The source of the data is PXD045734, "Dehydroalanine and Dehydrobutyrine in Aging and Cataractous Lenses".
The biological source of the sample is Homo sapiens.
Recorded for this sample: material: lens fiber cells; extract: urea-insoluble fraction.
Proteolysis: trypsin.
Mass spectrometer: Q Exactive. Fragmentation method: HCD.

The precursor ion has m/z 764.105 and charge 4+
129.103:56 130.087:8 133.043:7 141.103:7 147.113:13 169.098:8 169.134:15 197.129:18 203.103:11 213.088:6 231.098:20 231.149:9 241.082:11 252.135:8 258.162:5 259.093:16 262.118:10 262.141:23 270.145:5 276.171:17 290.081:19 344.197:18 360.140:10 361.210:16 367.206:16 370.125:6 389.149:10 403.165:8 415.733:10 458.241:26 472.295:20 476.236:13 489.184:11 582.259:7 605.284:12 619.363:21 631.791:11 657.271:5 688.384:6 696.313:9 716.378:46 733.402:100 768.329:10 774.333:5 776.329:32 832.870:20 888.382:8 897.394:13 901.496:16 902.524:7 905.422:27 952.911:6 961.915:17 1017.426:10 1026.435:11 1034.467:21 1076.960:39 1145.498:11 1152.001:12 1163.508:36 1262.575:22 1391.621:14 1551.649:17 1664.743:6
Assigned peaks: 147.113 -> y1, 262.141 -> y2, 361.210 -> y3, 476.236 -> y4, 605.284 -> y5, 905.422 -> y8, 1034.467 -> y9, 1163.508 -> y10, 582.259 -> y10²⁺, 1262.575 -> y11, 631.791 -> y11²⁺, 1391.621 -> y12, 696.313 -> y12²⁺, 1551.649 -> y13, 776.329 -> y13²⁺, 1664.743 -> y14, 832.870 -> y14²⁺, 897.394 -> y15²⁺, 961.915 -> y16²⁺, 1026.435 -> y17²⁺, 1076.960 -> y18²⁺, 774.333 -> y20³⁺, 276.171 -> b2, 472.295 -> b4, 619.363 -> b5, 733.402 -> b6, 367.206 -> b6²⁺, 415.733 -> b7²⁺, 901.496 -> b8, 129.103 -> y1-H2O, 130.087 -> y1-NH3, 1145.498 -> y10-H2O, 952.911 -> y16-H2O²⁺, 258.162 -> b2-H2O, 716.378 -> b6-NH3, 141.103 -> internal-PA-CO, 169.098 -> internal-PA, 169.134 -> internal-PV-CO, 197.129 -> internal-PV, 203.103 -> internal-TE-CO, 213.088 -> internal-TE-H2O, 231.098 -> internal-TE, 241.082 -> internal-EE-H2O, 252.135 -> internal-PAT-H2O, 259.093 -> internal-EE, 262.118 -> internal-FN, 270.145 -> internal-PAT, 290.081 -> internal-C[+57.0215]Q[+0.9840], 344.197 -> internal-FPV, 360.140 -> internal-TEE, 389.149 -> internal-C[+57.0215]Q[+0.9840]V, 403.165 -> internal-ELC[+57.0215], 458.241 -> internal-PVFN, 489.184 -> internal-TEEE, 657.271 -> internal-PATEEE, 133.043 -> imm C(cam)
Sequence: KFPVFNPATEEELC[+57.0215]Q[+0.9840]VEEGDKEDVDK
Probability: 99%
Also possible: -
Mods: carbamidomethylation on C14 and deamidation on Q15 | Molecular formula: C132H201N31O50S | Explained intensity: 93% | Backbone bonds with an ion: 21 of 25 | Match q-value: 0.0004 | Source protein: Aldehyde dehydrogenase 1A1 (ALDH1A1, P00352) | Protein's organism: Homo sapiens | Observed mass: 3052.391 Da | Residues whose order the peaks leave open: K1-F2, P3-V4, G19-K21